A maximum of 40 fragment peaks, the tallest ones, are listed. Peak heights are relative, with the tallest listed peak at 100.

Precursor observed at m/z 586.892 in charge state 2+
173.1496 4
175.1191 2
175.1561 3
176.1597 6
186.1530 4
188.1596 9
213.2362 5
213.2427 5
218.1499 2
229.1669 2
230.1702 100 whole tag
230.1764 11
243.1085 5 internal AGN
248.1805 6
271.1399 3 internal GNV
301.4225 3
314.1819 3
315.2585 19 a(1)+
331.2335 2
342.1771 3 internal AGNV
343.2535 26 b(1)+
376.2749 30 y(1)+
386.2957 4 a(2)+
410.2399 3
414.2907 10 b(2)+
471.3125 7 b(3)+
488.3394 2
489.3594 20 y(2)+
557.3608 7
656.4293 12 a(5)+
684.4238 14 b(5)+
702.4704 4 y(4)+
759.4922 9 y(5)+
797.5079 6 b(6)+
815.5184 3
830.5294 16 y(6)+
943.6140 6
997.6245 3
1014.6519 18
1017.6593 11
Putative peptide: [+229.1629]-LAGNVLK[+229.1629]
Conf.: near certain
Explained intensity: 71%
Cleavages seen: 5 of 6
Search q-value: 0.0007
Protein match: Transcription factor HIVEP2 (Hivep2, Q3UHF7)
Location: 1730-1736
Measured neutral mass: 1171.769 Da

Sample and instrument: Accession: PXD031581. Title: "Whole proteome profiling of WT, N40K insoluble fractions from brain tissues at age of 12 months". Material from Mus musculus was analysed. Recorded for this sample: run type: fraction series; material: hippocampus; time: 12 months of age; extract: RIPA-insoluble fraction (8 M urea, 2% SDS); tmt mix: wild type and N40K transgenic; fraction: 28. The protease used was trypsin. Instrument: Q Exactive HF; fragmentation: HCD.